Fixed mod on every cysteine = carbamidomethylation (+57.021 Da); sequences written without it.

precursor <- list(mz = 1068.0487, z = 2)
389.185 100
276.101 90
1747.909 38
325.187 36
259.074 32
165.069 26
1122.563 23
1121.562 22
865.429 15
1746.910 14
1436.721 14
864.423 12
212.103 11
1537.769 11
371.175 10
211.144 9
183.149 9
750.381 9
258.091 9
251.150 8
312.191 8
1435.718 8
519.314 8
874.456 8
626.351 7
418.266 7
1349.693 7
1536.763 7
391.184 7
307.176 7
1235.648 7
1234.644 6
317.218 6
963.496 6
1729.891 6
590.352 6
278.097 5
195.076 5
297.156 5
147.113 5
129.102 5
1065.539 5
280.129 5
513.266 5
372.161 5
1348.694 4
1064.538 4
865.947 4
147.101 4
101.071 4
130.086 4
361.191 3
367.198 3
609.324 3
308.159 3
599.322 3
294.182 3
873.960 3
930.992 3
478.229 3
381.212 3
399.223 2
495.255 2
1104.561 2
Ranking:
  M[Oxidation]QLPLTSNLGTVNCATTGIK, 99%
Modified residues: oxidation on M1
Molecular formula: C89H155N25O31S2
Precursor error: +3.1 ppm
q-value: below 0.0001
Stretches of unproven order: M1-Q2, P4-L5, G18-I19
Assigned peaks: 147.113 is y_1 | 317.218 is y_3 | 418.266 is y_4 | 519.314 is y_5 | 590.352 is y_6 | 750.381 is y_7 | 864.423 is y_8 | 963.496 is y_9 | 1064.538 is y_10 | 1121.562 is y_11 | 1234.644 is y_12 | 1348.694 is y_13 | 1435.718 is y_14 | 1536.763 is y_15 | 1746.910 is y_17 | 873.960 is y_17^2 | 276.101 is b_2 | 389.185 is b_3 | 599.322 is b_5 | 129.102 is y_1-H2O | 130.086 is y_1-NH3 | 1729.891 is y_17-NH3 | 212.103 is b_2-CH4SO | 258.091 is b_2-H2O | 259.074 is b_2-NH3 | 325.187 is b_3-CH4SO | 371.175 is b_3-H2O | 372.161 is b_3-NH3 | 361.191 is a_3 | 183.149 is internal-LP-CO | 211.144 is internal-LP | 294.182 is internal-PLT-H2O | 312.191 is internal-PLT | 399.223 is internal-PLTS | 513.266 is internal-PLTSN | 626.351 is internal-PLTSNL | 101.071 is imm(Q) | 1065.539 is y_10 M+1 | 1122.563 is y_11 M+1 | 1235.648 is y_12 M+1 | 1349.693 is y_13 M+1 | 1436.721 is y_14 M+1 | 1537.769 is y_15 M+1

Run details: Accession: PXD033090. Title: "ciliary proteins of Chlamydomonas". The sample was taken from Chlamydomonas reinhardtii. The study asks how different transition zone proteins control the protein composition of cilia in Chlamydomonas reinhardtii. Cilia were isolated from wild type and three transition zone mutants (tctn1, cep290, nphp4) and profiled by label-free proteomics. Recorded for this sample: strain: 21gr (CC-1690, mt+); genotype: wild type; material: cilia. The proteins were cleaved with trypsin. Mass spectrometer Q Exactive HF, fragmentation HCD.